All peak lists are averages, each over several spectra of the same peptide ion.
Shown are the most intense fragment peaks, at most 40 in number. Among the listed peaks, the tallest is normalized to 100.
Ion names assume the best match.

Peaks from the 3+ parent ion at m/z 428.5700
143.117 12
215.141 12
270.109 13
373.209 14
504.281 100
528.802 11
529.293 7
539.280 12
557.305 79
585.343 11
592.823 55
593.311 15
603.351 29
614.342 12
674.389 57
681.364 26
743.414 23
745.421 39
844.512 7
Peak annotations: 143.12 (a(2)), 270.11 (int GPD), 504.28 (y(5)), 539.28 (b(6)), 557.31 (y(12)^2), 585.34 (y(6)-H2O), 592.82 (y(13)^2), 603.35 (y(6)), 674.39 (y(7)), 681.36 (b(8)), 745.42 (y(8))
Best match: VAGPDVAAVDGKGK (firm, 99%)
Modifications: none; Molecular formula: C55H94N16O19; Intensity explained: 81%

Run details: The sample derives from Zea mays. How were the ions fragmented? By CID.